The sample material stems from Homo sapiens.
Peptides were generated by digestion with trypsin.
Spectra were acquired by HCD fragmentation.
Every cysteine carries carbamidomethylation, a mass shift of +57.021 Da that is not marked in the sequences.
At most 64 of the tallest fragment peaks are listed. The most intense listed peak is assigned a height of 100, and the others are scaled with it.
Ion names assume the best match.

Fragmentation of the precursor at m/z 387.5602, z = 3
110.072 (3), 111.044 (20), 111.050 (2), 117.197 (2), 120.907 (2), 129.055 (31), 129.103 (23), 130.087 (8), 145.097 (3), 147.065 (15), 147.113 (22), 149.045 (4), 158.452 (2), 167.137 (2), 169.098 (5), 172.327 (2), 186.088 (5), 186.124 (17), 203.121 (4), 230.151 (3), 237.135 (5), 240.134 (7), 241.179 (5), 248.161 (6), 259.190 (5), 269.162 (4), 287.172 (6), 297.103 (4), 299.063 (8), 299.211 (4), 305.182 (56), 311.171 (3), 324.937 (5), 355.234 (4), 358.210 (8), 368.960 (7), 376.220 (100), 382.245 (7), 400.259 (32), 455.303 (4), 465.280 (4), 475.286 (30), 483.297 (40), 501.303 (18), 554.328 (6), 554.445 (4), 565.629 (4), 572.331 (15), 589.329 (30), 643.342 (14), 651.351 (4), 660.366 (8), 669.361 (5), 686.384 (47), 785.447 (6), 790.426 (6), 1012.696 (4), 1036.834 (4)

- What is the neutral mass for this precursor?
  The calculation (m/z − 1.00728) × 3 returns 1159.659 Da.

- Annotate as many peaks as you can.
  y(1)-H2O+: 129.103
y(1)-NH3+: 130.087
y(1)+: 147.113
b(2)-NH3+: 169.098
internal-AN: 186.088
b(2)+: 186.124
y(2)-H2O+: 230.151
y(2)+: 248.161
b(3)-H2O+: 269.162
b(3)+: 287.172
y(3)+: 305.182
y(4)-H2O+: 358.210
y(4)+: 376.220
b(4)-H2O+: 382.245
b(4)+: 400.259
y(5)+: 475.286
b(5)-H2O+: 483.297
b(5)+: 501.303
b(6)-H2O+: 554.328
y(6)+: 589.329
y(7)-NH3+: 643.342
y(7)+: 660.366
b(7)-NH3+: 669.361
b(7)+: 686.384
b(8)+: 785.447

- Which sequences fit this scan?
  KGTITANVAGTK
Probability correct: 0.99

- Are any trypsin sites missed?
  1 altogether: after K1.

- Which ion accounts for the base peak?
  m/z 376.220 represents y(4)+, namely the last 4 residues (AGTK), charge 1+.